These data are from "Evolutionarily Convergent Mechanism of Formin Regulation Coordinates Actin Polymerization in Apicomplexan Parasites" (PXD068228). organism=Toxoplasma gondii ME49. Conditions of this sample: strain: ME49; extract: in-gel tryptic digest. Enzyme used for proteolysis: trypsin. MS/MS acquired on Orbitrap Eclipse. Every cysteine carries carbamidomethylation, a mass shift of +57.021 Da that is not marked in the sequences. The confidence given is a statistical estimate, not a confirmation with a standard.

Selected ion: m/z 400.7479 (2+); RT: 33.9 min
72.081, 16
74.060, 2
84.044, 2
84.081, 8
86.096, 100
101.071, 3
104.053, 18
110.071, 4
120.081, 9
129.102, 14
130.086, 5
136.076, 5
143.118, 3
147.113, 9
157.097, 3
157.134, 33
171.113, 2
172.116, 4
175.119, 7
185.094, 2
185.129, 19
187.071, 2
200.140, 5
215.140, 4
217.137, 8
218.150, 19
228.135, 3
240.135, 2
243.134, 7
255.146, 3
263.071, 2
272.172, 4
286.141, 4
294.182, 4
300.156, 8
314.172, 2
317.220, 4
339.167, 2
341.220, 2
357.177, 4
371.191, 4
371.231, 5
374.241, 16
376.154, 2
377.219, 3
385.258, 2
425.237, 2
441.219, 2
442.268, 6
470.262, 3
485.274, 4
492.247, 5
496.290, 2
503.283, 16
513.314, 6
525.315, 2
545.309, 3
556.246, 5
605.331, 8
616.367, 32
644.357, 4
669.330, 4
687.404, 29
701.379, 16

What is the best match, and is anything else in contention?
1. LALEGVAK 0.99

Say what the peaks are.
y1	147.113
y2	218.150
y3	317.220
y4	374.241
y5	503.283
y6	616.367
y7	687.404
b2	185.129
y1-H2O	129.102
y1-NH3	130.086
y2-H2O	200.140
y5-H2O	485.274
a2	157.134
internal VA-CO	143.118
internal GV	157.097
internal VA	171.113
internal EG	187.071
internal LE-CO	215.140
internal GVA	228.135
internal LE	243.134
internal EGV	286.141
internal LEG	300.156
internal ALE	314.172
internal EGVA	357.177
internal ALEG	371.191
Imm-V	72.081
Imm-E-H2O	84.044
Imm-K-NH3	84.081
Imm-L/I	86.096

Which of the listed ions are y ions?
y1, y2, y3, y4, y5, y6 and y7.

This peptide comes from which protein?
Arginyl-tRNA synthetase (TGME49_270690, S8GIW4), residues 1085 to 1092.

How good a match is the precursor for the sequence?
The error is +1.1 ppm, given a calculated m/z of 400.7475.